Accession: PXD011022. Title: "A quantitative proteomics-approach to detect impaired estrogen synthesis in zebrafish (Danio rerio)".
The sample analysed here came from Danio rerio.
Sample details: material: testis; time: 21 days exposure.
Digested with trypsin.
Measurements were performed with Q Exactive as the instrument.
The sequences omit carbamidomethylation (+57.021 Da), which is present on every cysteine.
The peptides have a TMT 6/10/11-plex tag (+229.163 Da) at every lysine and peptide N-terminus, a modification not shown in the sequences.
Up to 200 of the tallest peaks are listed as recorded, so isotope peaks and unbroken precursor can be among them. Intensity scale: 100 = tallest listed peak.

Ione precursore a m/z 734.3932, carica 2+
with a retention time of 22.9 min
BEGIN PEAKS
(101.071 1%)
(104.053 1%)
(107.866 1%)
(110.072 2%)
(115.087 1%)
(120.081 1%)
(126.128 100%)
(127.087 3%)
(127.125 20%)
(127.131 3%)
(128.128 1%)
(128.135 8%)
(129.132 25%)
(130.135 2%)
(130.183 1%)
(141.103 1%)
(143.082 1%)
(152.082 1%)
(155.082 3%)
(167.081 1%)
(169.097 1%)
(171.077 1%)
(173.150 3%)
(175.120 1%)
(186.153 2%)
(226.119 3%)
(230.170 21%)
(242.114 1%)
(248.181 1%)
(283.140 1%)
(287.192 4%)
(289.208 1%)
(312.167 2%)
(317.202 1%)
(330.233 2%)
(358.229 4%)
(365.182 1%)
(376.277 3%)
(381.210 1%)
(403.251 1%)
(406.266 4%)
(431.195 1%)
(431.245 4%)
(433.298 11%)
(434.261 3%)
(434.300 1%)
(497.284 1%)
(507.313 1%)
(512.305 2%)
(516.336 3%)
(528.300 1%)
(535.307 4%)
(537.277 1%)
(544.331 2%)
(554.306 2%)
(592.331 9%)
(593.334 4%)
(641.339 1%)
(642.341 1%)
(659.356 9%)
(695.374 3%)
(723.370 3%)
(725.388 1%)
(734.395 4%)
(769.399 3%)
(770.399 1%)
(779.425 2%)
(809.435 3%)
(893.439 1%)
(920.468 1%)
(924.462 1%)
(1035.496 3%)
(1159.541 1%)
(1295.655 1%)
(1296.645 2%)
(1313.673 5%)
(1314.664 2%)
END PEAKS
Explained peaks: 126.128 is reporter ion, 129.132 is reporter ion, 230.170 is intact tag, 127.125 is reporter ion, 433.298 is y2, 659.356 is b4, 128.135 is reporter ion, 431.245 is b2, 734.395 is precursor++, 809.435 is y5, 376.277 is y1, 516.336 is a3, 1035.496 is b7, 127.131 is reporter ion, 544.331 is b3, 130.135 is reporter ion, 317.202 is b1, 120.081 is immonium F, 924.462 is y6, 725.388 is precursor-H2O++, 403.251 is a2, 128.128 is reporter ion, 920.468 is b6, 434.300 is y2 isotope, 289.208 is a1
Best match: SNLDFNDGK
Probability: 99%
Also possible: none found
Theoretical neutral mass: 1466.7771 Da | Cleavages seen: 7 of 8 | Protein: Alpha-amylase (amy2a, Q6P5J0) | Position in protein: 147-155 | Order taken from the database: F5-N6